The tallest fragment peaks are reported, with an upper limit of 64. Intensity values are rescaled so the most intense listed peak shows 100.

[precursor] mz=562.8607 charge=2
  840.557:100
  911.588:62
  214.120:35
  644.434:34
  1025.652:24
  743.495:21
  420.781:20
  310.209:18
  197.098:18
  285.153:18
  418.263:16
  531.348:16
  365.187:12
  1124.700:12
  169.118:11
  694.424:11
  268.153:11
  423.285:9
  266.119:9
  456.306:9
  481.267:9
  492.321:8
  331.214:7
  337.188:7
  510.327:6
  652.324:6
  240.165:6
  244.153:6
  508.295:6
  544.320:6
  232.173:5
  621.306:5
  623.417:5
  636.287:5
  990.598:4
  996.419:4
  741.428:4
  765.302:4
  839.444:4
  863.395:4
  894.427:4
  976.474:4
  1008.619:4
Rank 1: VNAPVIISLAK
How sure: very strong, 99%
Modified residues: none; Monoisotopic mass: 1123.6965 Da; Error: +9.2 ppm; Matched intensity: 71%; Cleavages seen: 7 of 10; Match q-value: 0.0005; Stretches of unproven order: S8-K11
Fragment ions:
214.120 b2+
285.153 b3+
310.209 int. PVI
365.187 b4-NH3+
418.263 y4+
420.781 y8++
456.306 y9++
481.267 b5+
510.327 int. PVIIS
531.348 y5+
644.434 y6+
743.495 y7+
840.557 y8+
911.588 y9+
1008.619 y10-NH3+
1025.652 y10+
1124.700 parent+

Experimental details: Sample species: Arabidopsis thaliana. Samples loaded on concentrator gel, in-gel trypsin digestion (Bruker Proteineer); nanoLC on BEH C18 column, 150 min gradient; TripleTOF 5600, positive ESI, information-dependent acquisition. The proteins were cleaved with trypsin. MS instrument: TripleTOF 5600.